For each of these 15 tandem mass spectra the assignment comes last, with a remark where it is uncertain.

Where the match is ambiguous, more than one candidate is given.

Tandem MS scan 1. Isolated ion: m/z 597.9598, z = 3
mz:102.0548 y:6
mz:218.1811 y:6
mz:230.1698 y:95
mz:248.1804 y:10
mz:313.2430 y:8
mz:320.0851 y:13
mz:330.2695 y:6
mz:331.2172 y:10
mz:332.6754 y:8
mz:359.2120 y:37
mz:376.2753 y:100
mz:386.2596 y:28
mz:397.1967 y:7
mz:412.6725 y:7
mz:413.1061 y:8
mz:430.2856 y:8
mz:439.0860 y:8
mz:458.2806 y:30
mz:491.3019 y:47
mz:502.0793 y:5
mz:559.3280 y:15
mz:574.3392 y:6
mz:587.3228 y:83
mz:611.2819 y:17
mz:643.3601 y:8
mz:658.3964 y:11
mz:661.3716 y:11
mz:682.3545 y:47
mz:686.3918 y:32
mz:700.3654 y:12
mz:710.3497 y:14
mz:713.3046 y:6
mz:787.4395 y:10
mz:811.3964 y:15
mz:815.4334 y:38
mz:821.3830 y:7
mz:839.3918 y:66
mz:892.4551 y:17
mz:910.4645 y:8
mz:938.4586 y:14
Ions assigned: 376.2753: y1 +K(tmt) | 491.3019: y2 +D | 359.2120: b1 +(tmt)-E | 458.2806: b2 +V | 611.2819: b3 +E(al) | 710.3497: b4 +V | 839.3918: b5 +E | 938.4586: b6 +V | 574.3392: y3-CH4SO | 661.3716: y4-CH4SO | 821.3830: b5-H2O | 331.2172: a1 | 430.2856: a2 | 682.3545: a4 | 811.3964: a5 | 910.4645: a6 | 102.0548: immonium E | 230.1698: cleaved tag
Peptide candidates: {"(tmt)-EVEVEVESM(ox)DK(tmt), carrying an aluminium ion in place of three protons (+23.958 Da) at an undetermined site": 0.90}

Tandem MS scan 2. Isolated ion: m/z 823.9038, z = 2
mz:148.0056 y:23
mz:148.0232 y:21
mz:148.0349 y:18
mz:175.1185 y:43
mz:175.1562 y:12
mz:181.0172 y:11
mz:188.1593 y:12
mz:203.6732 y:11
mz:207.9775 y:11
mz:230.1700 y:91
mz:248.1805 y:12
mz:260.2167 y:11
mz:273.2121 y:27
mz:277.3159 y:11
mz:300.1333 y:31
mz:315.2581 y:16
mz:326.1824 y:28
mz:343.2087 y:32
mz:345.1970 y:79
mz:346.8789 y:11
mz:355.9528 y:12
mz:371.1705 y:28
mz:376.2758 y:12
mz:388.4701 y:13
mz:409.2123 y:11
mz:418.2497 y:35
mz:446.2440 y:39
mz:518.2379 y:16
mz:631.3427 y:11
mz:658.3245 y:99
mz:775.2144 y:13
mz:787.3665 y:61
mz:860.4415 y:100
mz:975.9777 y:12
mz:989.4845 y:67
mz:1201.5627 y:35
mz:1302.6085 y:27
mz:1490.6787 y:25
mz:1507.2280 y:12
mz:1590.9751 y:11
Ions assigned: 175.1185: y1 +R | 343.2087: y3 +PA | 860.4415: y7 | 989.4845: y8 +E | 1201.5627: y10 +PD | 1302.6085: y11 +T | 345.1970: b1 +(tmt)-D | 446.2440: b2 +T | 658.3245: b4 +PD | 787.3665: b5 +E | 326.1824: y3-NH3 | 418.2497: a2 | 300.1333: int P(ox)W | 371.1705: int P(ox)WA | 518.2379: int P(ox)WAF | 230.1700: cleaved tag
Peptide candidates: {"(tmt)-DTPDEP(ox)WAFPAR": 0.50, "(tmt)-DTPDEPW(ox)AFPAR": 0.20}
The fragments leave the site open.

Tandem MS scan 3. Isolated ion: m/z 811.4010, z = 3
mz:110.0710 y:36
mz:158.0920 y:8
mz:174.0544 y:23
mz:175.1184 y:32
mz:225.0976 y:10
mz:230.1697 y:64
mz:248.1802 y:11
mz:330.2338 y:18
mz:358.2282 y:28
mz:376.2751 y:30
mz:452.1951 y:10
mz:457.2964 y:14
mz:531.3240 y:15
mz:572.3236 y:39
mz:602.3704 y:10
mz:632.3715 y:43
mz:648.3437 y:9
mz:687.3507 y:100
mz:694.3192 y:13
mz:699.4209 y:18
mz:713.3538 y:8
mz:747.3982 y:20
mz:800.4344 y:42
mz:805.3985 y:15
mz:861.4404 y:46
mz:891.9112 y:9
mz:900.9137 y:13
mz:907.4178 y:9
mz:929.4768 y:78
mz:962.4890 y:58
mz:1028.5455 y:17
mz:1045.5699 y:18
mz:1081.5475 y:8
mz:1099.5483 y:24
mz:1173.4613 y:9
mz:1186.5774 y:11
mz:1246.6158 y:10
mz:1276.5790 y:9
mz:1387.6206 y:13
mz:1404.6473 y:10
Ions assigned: 175.1184: y1 +R | 531.3240: y5 | 632.3715: y6 +T | 747.3982: y7 +D | 861.4404: y8 +N | 962.4890: y9 +T | 1099.5483: y10 +H | 1186.5774: y11 +S | 1404.6473: y12 +W(diox) | 358.2282: b1 +(tmt)-Q | 457.2964: b2 +V | 572.3236: b3 +D | 687.3507: b4 +D | 800.4344: b5 +L | 929.4768: b6 +E | 1028.5455: b7 +V | 1246.6158: b8 +W(diox) | 900.9137: b13(2+) | 158.0920: y1-NH3 | 1387.6206: y12-NH3 | 694.3192: y12-NH3(2+) | 891.9112: b13-H2O(2+) | 330.2338: a1 | 805.3985: p-H2O(3+) | 225.0976: int SH | 110.0710: immonium H | 230.1697: cleaved tag
Peptide candidates: {"(tmt)-QVDDLEVW(diox)SHTNDTIGSVR": 0.90}
Formula: C100[13C]4H163N28[15N]O38
Monoisotopic mass: 2431.1818 Da
Mass error: -0.3 ppm
Cleavages seen: 15 of 18

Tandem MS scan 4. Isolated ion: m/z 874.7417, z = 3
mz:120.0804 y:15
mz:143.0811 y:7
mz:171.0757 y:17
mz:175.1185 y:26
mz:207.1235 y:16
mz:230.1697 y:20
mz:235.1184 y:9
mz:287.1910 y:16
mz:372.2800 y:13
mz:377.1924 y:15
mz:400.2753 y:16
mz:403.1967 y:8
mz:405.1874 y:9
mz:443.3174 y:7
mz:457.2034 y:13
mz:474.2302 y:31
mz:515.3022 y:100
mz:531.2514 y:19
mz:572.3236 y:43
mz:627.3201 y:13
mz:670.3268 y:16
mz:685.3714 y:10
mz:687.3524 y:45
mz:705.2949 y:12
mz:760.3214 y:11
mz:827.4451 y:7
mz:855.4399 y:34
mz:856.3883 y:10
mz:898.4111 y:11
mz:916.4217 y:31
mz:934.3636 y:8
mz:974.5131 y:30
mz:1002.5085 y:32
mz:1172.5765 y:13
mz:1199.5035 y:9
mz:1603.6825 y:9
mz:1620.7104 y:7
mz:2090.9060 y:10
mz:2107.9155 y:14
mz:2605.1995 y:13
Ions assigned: 175.1185: y1 +R | 474.2302: y4 +P(ox)GE | 687.3524: y6 +GR | 916.4217: y9 +GGD | 1620.7104: y16 | 2107.9155: y21 | 287.1910: b1 +(tmt)-G | 400.2753: b2 +L | 515.3022: b3 +D | 572.3236: b4 +G | 685.3714: b5 +P(ox) | 855.4399: b7 +P(ox)G | 1002.5085: b8 +F | 1172.5765: b10 +P(ox)G | 457.2034: y4-NH3 | 670.3268: y6-NH3 | 898.4111: y9-H2O | 1199.5035: y12-NH3 | 1603.6825: y16-NH3 | 2090.9060: y21-NH3 | 372.2800: a2 | 827.4451: a7 | 974.5131: a8 | 143.0811: int GP(ox)-CO | 171.0757: int GP(ox) | 207.1235: int PH-CO | 235.1184: int PH | 405.1874: int P(ox)GPH | 120.0804: immonium F | 230.1697: cleaved tag
Peptide candidates: {"(tmt)-GLDGP(ox)P(ox)GFP(ox)GPHGQDGGDGRP(ox)GER": 0.75}

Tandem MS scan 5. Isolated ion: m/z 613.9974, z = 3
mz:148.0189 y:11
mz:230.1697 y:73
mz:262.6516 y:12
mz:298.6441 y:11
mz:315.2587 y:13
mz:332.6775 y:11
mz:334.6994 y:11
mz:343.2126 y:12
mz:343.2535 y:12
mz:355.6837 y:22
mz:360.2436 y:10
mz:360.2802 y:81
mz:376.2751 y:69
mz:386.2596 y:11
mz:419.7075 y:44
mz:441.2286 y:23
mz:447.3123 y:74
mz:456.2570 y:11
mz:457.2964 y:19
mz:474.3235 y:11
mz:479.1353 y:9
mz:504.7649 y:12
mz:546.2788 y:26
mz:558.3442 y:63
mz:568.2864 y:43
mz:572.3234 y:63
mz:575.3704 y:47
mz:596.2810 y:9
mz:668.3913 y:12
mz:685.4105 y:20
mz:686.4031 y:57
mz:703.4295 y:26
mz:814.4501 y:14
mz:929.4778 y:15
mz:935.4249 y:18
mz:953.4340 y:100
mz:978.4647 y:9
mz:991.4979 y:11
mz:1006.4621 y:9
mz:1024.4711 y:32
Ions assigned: nothing assigned
Peptide candidates: no confident match

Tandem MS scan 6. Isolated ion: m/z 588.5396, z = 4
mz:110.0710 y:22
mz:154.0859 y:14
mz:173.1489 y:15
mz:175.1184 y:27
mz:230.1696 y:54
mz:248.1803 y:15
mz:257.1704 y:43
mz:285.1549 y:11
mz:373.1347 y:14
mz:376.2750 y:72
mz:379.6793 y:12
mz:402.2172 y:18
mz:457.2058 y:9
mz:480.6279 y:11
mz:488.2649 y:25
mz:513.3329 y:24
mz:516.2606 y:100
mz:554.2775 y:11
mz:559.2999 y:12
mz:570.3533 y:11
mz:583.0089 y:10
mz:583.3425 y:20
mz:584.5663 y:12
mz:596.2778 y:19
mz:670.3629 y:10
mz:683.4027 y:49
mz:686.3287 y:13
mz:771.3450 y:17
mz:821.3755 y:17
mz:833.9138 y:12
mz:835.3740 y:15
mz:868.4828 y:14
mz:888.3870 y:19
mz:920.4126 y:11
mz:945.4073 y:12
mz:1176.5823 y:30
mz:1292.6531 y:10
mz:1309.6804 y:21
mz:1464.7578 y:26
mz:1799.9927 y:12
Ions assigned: 376.2750: y1 +K(tmt) | 513.3329: y2 +H | 257.1704: y2(2+) | 570.3533: y3 +G | 683.4027: y4 +P(ox) | 868.4828: y6 +GQ | 1309.6804: y10 | 402.2172: b2 +(tmt)-DG | 516.2606: b3 +N | 686.3287: b5 +P(ox)G | 888.3870: b7 +SD | 945.4073: b8 +G | 1292.6531: y10-NH3 | 488.2649: a3 | 373.1347: int P(ox)GSD | 596.2778: int PP(ox)GRDG | 110.0710: immonium H | 230.1696: cleaved tag
Peptide candidates: {"(tmt)-DGNP(ox)GSDGPP(ox)GRDGQP(ox)GHK(tmt)": 0.70}

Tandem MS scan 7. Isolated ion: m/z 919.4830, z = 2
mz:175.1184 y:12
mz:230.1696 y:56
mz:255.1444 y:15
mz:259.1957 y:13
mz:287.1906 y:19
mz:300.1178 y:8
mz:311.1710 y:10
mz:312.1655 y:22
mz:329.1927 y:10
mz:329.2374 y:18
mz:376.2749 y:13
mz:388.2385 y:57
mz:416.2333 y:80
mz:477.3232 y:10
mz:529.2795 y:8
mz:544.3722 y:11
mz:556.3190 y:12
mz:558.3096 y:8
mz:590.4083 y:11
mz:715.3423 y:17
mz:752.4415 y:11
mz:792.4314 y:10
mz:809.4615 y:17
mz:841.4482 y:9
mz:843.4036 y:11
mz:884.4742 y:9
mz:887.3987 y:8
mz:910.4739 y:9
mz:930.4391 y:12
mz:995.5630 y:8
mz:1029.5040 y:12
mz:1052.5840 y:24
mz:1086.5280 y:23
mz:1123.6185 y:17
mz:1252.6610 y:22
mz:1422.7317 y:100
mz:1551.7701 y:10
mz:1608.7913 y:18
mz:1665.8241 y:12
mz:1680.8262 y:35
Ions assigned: nothing assigned
Peptide candidates: no peptide assigned

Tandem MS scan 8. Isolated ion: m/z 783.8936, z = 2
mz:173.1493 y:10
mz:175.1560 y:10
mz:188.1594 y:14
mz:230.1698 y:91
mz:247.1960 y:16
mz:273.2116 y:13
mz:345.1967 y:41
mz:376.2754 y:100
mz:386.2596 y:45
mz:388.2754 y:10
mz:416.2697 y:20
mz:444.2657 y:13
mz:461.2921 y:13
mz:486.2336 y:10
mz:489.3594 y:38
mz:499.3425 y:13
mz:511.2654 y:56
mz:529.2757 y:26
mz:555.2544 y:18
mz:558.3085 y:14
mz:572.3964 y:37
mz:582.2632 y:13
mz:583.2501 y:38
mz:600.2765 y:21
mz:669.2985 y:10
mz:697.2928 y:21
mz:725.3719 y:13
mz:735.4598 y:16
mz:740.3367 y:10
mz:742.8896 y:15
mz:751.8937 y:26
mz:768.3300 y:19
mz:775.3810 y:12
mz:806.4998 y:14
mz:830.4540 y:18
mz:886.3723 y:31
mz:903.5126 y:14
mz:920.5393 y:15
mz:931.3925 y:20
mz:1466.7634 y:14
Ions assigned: 376.2754: y1 +K(tmt) | 489.3594: y2 +I | 345.1967: b1 +(tmt)-D | 444.2657: b2 +V | 583.2501: b3 +D(al) | 697.2928: b4 +N | 768.3300: b5 +A | 931.3925: b6 +Y | 572.3964: y3-CH4SO | 735.4598: y4-CH4SO | 806.4998: y5-CH4SO | 920.5393: y6-CH4SO | 416.2697: a2 | 555.2544: a3 | 669.2985: a4 | 740.3367: a5 | 751.8937: p-CH4SO(2+) | 775.3810: p-NH3(2+) | 230.1698: cleaved tag
Peptide candidates: {"(tmt)-DVDNAYM(ox)IK(tmt), carrying an aluminium ion in place of three protons (+23.958 Da) at an undetermined site": 0.90}

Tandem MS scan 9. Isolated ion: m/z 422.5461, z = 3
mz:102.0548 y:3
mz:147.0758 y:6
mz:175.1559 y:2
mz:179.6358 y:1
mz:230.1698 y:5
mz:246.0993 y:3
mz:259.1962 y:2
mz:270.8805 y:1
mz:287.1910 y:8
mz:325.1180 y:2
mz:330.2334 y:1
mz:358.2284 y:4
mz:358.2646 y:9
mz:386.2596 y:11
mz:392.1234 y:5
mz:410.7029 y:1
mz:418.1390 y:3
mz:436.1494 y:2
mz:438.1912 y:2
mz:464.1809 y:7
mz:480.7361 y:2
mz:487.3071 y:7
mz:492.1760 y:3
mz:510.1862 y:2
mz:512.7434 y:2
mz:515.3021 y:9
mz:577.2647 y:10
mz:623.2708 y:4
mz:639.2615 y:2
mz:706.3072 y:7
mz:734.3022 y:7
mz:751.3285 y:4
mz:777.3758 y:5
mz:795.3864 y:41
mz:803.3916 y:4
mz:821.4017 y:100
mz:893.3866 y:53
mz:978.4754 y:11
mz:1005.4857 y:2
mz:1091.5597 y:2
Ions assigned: 147.0758: y1 +Q | 623.2708: y5 | 751.3285: y7 +AG | 287.1910: b1 +(tmt)-G | 386.2596: b2 +V | 515.3021: b3 +E | 893.3866: b7 | 734.3022: y7-NH3 | 259.1962: a1 | 358.2646: a2 | 487.3071: a3 | 102.0548: immonium E | 230.1698: cleaved tag
Peptide candidates: {"(tmt)-GVEAGPDLLQ + a calcium ion in place of two protons (+37.947 Da) (site open)": 0.90}

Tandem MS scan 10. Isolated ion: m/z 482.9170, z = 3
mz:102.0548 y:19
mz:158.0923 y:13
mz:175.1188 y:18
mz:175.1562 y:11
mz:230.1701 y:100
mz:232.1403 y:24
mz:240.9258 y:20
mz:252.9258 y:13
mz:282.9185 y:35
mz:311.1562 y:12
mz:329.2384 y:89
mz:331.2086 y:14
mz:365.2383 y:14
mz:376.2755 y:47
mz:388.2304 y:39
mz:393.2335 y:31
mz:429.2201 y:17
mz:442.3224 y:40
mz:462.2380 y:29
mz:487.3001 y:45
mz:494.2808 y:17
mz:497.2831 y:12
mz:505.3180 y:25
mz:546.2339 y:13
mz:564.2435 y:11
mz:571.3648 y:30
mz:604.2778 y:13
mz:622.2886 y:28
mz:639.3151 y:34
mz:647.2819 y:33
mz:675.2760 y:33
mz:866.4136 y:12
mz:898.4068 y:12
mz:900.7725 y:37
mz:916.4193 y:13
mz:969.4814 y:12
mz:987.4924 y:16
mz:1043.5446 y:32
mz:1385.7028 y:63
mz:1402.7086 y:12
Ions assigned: 175.1188: y1 +R | 232.1403: y2 +G | 331.2086: y3 +V | 393.2335: b1 +(tmt)-Y | 546.2339: b2 +E(al) | 675.2760: b3 +E | 916.4193: b5 +LQ | 158.0923: y1-NH3 | 898.4068: b5-H2O | 365.2383: a1 | 647.2819: a3 | 102.0548: immonium E | 230.1701: cleaved tag
Peptide candidates: {"(tmt)-YEELQVTVGR and an aluminium ion in place of three protons (+23.958 Da), position not fixed by the fragments": 0.90}

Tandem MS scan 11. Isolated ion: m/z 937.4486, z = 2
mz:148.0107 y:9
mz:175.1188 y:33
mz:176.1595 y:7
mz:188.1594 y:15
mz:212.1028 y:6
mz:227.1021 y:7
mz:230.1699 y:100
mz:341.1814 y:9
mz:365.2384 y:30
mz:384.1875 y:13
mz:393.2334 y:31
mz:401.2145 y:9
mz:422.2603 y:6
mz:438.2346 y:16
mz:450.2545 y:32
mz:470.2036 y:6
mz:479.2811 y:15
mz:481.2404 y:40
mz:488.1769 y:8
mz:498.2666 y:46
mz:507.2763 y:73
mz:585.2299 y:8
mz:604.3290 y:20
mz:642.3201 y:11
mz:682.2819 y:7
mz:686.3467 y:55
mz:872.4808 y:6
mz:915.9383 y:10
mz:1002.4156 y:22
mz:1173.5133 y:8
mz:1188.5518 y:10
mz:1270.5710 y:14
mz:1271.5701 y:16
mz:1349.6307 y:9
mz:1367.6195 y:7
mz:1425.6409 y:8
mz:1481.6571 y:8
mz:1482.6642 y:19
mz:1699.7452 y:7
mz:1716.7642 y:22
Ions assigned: 175.1188: y1 +R | 401.2145: y3 +PE | 498.2666: y4 +P | 686.3467: y6 +ST | 1173.5133: y10 | 1270.5710: y11 +P | 1367.6195: y12 +P | 1481.6571: y14 +GG | 393.2334: b1 +(tmt)-Y | 450.2545: b2 +G | 507.2763: b3 +G | 604.3290: b4 +P | 1188.5518: b9 | 384.1875: y3-NH3 | 481.2404: y4-NH3 | 1002.4156: y8-NH3 | 365.2384: a1 | 422.2603: a2 | 479.2811: a3 | 212.1028: int GGP | 227.1021: int PE | 470.2036: int PPGW(diox) | 488.1769: int PGW(diox)D | 585.2299: int PPGW(diox)D | 682.2819: int PPPGW(diox)D | 230.1699: cleaved tag | 1271.5701: y11 isotope
Peptide candidates: {"(tmt)-YGGPPPGW(diox)DSTPPER": 0.85}
Formula: C81[13C]4H121N20[15N]O27
Monoisotopic mass: 1872.8845 Da
Mass error: -1.0 ppm
Cleavages seen: 9 of 14

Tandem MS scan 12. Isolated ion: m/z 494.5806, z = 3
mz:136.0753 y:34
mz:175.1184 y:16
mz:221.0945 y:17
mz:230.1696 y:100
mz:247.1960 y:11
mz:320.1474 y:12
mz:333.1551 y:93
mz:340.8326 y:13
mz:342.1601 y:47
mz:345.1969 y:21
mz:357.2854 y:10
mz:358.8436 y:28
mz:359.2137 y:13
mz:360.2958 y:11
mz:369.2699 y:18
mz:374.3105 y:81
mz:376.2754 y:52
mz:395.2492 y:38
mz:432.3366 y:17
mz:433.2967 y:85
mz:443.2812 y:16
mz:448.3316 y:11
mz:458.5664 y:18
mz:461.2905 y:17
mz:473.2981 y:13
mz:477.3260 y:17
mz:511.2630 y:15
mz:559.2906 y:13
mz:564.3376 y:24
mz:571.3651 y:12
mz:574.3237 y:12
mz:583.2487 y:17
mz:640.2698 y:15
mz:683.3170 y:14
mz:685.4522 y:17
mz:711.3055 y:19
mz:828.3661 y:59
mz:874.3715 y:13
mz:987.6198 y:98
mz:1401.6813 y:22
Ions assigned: 376.2754: y1 +K(tmt) | 477.3260: y2 +T | 345.1969: b1 +(tmt)-D | 583.2487: b3 +VD(al) | 640.2698: b4 +G | 711.3055: b5 +A | 874.3715: b6 +Y | 683.3170: a5 | 136.0753: immonium Y | 230.1696: cleaved tag
Peptide candidates: {"(tmt)-DVDGAYMTK(tmt) + an aluminium ion in place of three protons (+23.958 Da) (site open)": 0.90}

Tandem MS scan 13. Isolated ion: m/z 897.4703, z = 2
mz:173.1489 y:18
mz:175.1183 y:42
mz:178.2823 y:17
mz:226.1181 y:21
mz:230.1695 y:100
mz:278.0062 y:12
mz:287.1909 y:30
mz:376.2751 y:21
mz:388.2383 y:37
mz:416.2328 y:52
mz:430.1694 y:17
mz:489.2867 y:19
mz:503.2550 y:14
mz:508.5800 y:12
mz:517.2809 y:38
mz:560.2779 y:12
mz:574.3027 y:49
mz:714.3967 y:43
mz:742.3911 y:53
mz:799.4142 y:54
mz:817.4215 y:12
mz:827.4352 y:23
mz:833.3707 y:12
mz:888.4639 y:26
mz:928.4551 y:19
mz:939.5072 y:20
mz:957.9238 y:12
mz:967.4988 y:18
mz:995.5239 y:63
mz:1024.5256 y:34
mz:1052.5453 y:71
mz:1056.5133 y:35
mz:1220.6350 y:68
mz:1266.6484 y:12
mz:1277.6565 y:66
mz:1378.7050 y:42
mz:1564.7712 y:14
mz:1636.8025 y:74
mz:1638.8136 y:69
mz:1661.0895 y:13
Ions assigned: nothing assigned
Peptide candidates: no reliable match

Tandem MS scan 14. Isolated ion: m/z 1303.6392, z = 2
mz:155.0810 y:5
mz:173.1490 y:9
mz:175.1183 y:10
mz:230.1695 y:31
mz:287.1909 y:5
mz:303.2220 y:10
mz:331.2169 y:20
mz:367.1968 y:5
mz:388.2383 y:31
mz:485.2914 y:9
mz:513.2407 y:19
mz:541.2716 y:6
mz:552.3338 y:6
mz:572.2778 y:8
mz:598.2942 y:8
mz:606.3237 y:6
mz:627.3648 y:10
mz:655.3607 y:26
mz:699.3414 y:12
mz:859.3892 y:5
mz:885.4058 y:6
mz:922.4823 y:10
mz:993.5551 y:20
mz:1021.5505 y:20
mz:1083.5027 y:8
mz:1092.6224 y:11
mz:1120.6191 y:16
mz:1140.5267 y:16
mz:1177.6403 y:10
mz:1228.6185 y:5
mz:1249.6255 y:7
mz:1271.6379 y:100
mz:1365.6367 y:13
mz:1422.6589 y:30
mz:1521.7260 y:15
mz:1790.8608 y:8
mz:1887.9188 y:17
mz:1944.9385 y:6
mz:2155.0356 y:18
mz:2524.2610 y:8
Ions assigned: 175.1183: y1 +R | 331.2169: b1 +(tmt)-T | 388.2383: b2 +G | 485.2914: b3 +P | 655.3607: b5 +P(ox)G | 922.4823: b8 +PP(ox)G | 1021.5505: b9 +V | 1120.6191: b10 +V | 1177.6403: b11 +G | 541.2716: y5-CH4SO | 598.2942: y6-CH4SO | 699.3414: y7-CH4SO | 885.4058: y9-CH4SO | 1083.5027: y11-CH4SO | 1140.5267: y12-CH4SO | 1365.6367: y14-CH4SO | 1422.6589: y15-CH4SO | 1521.7260: y16-CH4SO | 1790.8608: y19-CH4SO | 1887.9188: y20-CH4SO | 1944.9385: y21-CH4SO | 2155.0356: y23-CH4SO | 303.2220: a1 | 627.3648: a5 | 993.5551: a9 | 1092.6224: a10 | 1271.6379: p-CH4SO(2+) | 367.1968: int PP(ox)GV | 230.1695: cleaved tag
Peptide candidates: {"(tmt)-TGPP(ox)GPP(ox)GVVGPQGPTGETGPM(ox)GER": 0.15, "(tmt)-TGPP(ox)GPP(ox)GVVGP(ox)QGPTGETGPMGER": 0.05, "(tmt)-TGPP(ox)GPP(ox)GVVGPQGP(ox)TGETGPMGER": 0.05, "(tmt)-TGPP(ox)GPP(ox)GVVGPQGPTGETGP(ox)MGER": 0.05}
The fragments leave the site open.

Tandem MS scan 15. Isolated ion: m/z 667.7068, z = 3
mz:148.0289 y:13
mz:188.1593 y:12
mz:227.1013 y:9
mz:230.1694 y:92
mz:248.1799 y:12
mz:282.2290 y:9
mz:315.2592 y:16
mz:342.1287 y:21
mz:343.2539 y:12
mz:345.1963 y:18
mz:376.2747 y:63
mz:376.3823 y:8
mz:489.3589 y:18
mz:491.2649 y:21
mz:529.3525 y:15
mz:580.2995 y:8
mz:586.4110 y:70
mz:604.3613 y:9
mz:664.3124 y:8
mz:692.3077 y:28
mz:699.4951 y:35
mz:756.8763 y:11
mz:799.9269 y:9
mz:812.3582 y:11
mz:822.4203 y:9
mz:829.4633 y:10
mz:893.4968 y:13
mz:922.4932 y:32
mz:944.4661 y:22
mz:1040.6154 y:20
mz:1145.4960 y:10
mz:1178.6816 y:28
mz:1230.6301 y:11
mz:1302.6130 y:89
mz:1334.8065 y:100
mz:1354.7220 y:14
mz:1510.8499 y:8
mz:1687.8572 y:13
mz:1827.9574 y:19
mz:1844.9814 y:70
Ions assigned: 376.2747: y1 +K(tmt) | 489.3589: y2 +I | 586.4110: y3 +P | 699.4951: y4 +L | 1040.6154: y7 +PED | 345.1963: b1 +(tmt)-D | 692.3077: b3 +EW(diox) | 1302.6130: b8 | 756.8763: b10(2+) +LP | 1510.8499: y10-NH3 | 944.4661: b5-NH3 | 664.3124: a3 | 342.1287: int PED | 230.1694: cleaved tag
Peptide candidates: {"(tmt)-DEW(diox)LRPEDLPIK(tmt)": 0.90}
Formula: C85[13C]8H147N19[15N]2O27
Monoisotopic mass: 2000.0984 Da
Mass error: +0.1 ppm
Cleavages seen: 7 of 11

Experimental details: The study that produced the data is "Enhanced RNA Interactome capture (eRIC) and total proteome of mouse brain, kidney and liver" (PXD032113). Material from Mus musculus was analysed. Peptides were generated by digestion with trypsin. Mass spectrometer: Orbitrap Fusion Lumos.